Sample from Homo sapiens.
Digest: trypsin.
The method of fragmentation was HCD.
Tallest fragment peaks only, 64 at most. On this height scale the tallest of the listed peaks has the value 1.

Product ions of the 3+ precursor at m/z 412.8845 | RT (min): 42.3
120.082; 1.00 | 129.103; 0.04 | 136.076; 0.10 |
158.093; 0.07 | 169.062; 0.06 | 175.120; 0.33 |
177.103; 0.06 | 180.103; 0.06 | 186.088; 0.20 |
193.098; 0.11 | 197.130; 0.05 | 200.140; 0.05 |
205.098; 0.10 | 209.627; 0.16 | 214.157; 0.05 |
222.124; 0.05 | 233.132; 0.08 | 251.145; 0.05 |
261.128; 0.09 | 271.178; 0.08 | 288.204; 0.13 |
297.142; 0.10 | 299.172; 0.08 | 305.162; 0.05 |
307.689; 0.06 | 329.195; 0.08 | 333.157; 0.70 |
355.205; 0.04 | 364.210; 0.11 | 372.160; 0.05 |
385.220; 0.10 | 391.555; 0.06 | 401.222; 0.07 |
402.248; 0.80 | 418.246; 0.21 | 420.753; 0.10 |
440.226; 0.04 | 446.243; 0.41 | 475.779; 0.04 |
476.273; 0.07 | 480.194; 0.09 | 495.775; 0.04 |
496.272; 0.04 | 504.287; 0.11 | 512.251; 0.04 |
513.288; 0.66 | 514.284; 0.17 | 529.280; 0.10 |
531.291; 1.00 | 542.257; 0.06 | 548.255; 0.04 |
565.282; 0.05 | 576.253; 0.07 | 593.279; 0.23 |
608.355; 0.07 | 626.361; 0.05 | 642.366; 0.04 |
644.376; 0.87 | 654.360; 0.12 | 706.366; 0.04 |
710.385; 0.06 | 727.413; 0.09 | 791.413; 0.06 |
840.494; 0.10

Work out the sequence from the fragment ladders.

From precursor m/z 412.8845 and charge 3+, the neutral mass comes to 1235.632 Da.

y series, reading in from the C-terminus, initial value water plus a proton (19.018):
y1 175.120: +156.102 = R
y2 288.204: +113.084 = L/I
y3 402.248: +114.044 = N
y4 531.291: +129.043 = E
y5 644.376: +113.085 = L/I
y6 791.413: +147.037 = M(+15.99)
Last y -> MH+ (whole peptide): 445.23 = a gap that this step does not resolve

Take a proton (1.007) as the start and read the b series from the N-terminus:
b2 205.098: +204.091 = tentatively F + G, order unknown
b3 333.157: +128.059 = Q
b4 446.243: +113.086 = L/I
b5 593.279: +147.036 = M(+15.99)
b6 706.366: +113.087 = L/I

Putting the steps together: [204.091]QLM(ox)LENLR. This is not a full sequence. L is written for L/I.

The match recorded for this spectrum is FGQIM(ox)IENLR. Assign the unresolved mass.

FG weighs 204.090, for the gap of 204.091.
Total: 1235.633 Da calculated, 1235.632 Da from the precursor.

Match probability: 0.99
Fragment ions: 175.120 [y1], 288.204 [y2], 402.248 [y3], 531.291 [y4], 644.376 [y5], 791.413 [y6], 205.098 [b2], 333.157 [b3], 446.243 [b4], 593.279 [b5], 706.366 [b6], 158.093 [y1-NH3], 271.178 [y2-NH3], 385.220 [y3-NH3], 626.361 [y5-H2O], 727.413 [y6-CH4SO], 840.494 [y7-CH4SO], 529.280 [b5-CH4SO], 576.253 [b5-NH3], 642.366 [b6-CH4SO], 177.103 [a2], 305.162 [a3], 418.246 [a4], 565.282 [a5], 391.555 [precursor-CH4SO(3+)], 186.088 [internal GQ], 233.132 [internal IM(ox)-CO], 261.128 [internal IM(ox)], 299.172 [internal GQI], 120.082 [F immonium]